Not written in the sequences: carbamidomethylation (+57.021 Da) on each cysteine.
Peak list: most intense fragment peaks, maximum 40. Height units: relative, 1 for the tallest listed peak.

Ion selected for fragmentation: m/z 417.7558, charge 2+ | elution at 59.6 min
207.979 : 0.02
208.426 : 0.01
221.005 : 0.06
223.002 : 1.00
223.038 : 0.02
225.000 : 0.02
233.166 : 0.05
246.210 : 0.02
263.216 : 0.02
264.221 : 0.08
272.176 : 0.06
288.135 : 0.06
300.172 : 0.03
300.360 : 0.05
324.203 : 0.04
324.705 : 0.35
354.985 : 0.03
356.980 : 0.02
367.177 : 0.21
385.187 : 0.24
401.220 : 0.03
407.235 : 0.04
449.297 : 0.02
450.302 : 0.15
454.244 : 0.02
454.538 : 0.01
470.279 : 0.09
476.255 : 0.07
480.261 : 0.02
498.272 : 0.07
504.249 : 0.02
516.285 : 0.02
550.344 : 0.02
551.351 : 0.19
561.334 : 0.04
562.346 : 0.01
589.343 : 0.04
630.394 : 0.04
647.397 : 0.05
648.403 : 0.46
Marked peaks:
y(2) +LK(+4.03): 264.221
y(3) +W: 450.302
y(4) +T: 551.351
y(5) +P: 648.403
y(5)^2: 324.705
y(2)-H2O: 246.210
y(5)-H2O: 630.394
int PTW-H2O: 367.177
int PTW: 385.187
int TWL: 401.220
int PTWL: 498.272
Call: SVPTWLK(+4.03)
P(correct): 0.99
Explained intensity: 49%; Observed mass: 833.497 Da

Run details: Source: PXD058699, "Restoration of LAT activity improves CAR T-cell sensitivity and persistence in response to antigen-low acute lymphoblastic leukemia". Species sampled: Homo sapiens. The sample: strain: Jurkat (CD22BBz CAR clone) co-incubated with NALM6; material: cells; time: 15 min co-incubation; extract: phosphopeptides (TiO2 and Fe-NTA enrichment); fraction: high pH fraction 11. Proteolysis was carried out with trypsin. Recorded with HCD fragmentation (instrument: Q Exactive HF-X).